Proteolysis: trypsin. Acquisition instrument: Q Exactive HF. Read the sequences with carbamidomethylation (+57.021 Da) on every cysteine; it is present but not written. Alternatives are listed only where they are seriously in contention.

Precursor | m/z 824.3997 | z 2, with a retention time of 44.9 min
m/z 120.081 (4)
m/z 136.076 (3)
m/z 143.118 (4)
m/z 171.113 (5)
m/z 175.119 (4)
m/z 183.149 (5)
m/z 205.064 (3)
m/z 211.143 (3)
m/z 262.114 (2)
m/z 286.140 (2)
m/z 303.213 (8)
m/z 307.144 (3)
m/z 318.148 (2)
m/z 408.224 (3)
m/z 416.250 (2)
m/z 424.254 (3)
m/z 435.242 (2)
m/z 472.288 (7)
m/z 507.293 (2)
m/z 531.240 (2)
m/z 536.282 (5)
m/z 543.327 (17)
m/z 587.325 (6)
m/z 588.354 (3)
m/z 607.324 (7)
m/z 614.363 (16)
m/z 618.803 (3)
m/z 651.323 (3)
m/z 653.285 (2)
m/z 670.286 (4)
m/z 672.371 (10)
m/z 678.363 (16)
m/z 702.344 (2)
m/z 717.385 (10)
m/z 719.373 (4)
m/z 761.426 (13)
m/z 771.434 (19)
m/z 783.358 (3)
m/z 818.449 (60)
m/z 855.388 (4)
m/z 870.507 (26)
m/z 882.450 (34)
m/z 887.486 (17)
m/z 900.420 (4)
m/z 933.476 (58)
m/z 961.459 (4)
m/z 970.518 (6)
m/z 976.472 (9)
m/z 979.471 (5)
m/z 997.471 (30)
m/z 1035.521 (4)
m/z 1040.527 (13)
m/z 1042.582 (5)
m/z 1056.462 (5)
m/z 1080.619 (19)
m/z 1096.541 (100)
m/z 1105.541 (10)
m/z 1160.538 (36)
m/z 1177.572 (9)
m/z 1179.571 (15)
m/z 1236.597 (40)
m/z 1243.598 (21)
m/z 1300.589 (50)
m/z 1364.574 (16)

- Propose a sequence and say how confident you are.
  {"GLLGM(+15.99)YDGFAATLM(+15.99)R": "very high"}

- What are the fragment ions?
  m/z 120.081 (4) imm. F
m/z 136.076 (3) imm. Y
m/z 143.118 (4) a2
m/z 171.113 (5) b2
m/z 175.119 (4) y1
m/z 183.149 (5) unassigned
m/z 205.064 (3) unassigned
m/z 211.143 (3) unassigned
m/z 262.114 (2) unassigned
m/z 286.140 (2) unassigned
m/z 303.213 (8) unassigned
m/z 307.144 (3) unassigned
m/z 318.148 (2) int. LGM(+15.99)
m/z 408.224 (3) unassigned
m/z 416.250 (2) unassigned
m/z 424.254 (3) b5-CH4SO
m/z 435.242 (2) y3
m/z 472.288 (7) y4-CH4SO
m/z 507.293 (2) unassigned
m/z 531.240 (2) unassigned
m/z 536.282 (5) y4
m/z 543.327 (17) y5-CH4SO
m/z 587.325 (6) unassigned
m/z 588.354 (3) unassigned
m/z 607.324 (7) y5
m/z 614.363 (16) y6-CH4SO
m/z 618.803 (3) unassigned
m/z 651.323 (3) b6
m/z 653.285 (2) unassigned
m/z 670.286 (4) unassigned
m/z 672.371 (10) unassigned
m/z 678.363 (16) y6
m/z 702.344 (2) b7-CH4SO
m/z 717.385 (10) unassigned
m/z 719.373 (4) unassigned
m/z 761.426 (13) y7-CH4SO
m/z 771.434 (19) unassigned
m/z 783.358 (3) unassigned
m/z 818.449 (60) y8-CH4SO
m/z 855.388 (4) unassigned
m/z 870.507 (26) unassigned
m/z 882.450 (34) y8
m/z 887.486 (17) unassigned
m/z 900.420 (4) unassigned
m/z 933.476 (58) y9-CH4SO
m/z 961.459 (4) unassigned
m/z 970.518 (6) unassigned
m/z 976.472 (9) unassigned
m/z 979.471 (5) y9-H2O
m/z 997.471 (30) y9
m/z 1035.521 (4) unassigned
m/z 1040.527 (13) unassigned
m/z 1042.582 (5) unassigned
m/z 1056.462 (5) unassigned
m/z 1080.619 (19) unassigned
m/z 1096.541 (100) y10-CH4SO
m/z 1105.541 (10) unassigned
m/z 1160.538 (36) y10
m/z 1177.572 (9) unassigned
m/z 1179.571 (15) unassigned
m/z 1236.597 (40) unassigned
m/z 1243.598 (21) unassigned
m/z 1300.589 (50) unassigned
m/z 1364.574 (16) y12

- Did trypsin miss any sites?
  The peptide contains none.